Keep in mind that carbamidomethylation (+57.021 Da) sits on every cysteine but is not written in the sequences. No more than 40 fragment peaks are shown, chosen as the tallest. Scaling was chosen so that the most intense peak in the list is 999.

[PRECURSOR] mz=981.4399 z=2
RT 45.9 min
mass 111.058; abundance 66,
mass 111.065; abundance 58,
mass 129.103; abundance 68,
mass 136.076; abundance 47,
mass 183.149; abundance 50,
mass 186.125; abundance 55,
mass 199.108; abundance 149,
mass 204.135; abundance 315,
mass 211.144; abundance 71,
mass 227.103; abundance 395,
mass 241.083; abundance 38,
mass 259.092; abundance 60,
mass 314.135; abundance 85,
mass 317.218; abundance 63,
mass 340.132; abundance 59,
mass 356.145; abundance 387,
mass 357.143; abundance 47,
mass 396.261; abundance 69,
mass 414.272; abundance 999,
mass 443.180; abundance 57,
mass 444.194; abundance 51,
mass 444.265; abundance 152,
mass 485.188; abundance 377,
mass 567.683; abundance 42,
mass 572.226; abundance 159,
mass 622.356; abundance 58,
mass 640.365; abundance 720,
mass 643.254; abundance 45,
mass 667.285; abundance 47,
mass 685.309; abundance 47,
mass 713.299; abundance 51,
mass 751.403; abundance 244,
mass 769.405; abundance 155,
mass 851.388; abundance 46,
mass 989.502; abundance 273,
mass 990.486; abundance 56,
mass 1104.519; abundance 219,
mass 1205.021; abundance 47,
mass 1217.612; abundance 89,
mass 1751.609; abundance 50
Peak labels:
204.135 → y2
317.218 → y3
414.272 → y4
640.365 → y6
769.405 → y7
989.502 → y9
1104.519 → y10
1217.612 → y11
851.388 → y15^2
129.103 → y1-18
186.125 → y2-18
396.261 → y4-18
622.356 → y6-18
751.403 → y7-18
340.132 → b3-18
183.149 → PL-28 internal
199.108 → PE-28 internal
211.144 → PL internal
227.103 → PE internal
241.083 → EE-18 internal
259.092 → EE internal
314.135 → SPE internal
356.145 → PEE internal
443.180 → SPEE internal
485.188 → PEEE internal
713.299 → PEEELD internal
136.076 → immonium Y
Peptide call: [Acetyl]-MSPEEELDGYEPEPLGK (99%)
Modifications: acetylation on the N-terminus
Explained intensity: 86%
Neutral mass: 1960.865 Da
Order not shown by the fragments: M1-S2, P3-E6, G9-Y10, P12-E13, G16-K17

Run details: Source organism: Homo sapiens. MS2 fragmentation method: HCD.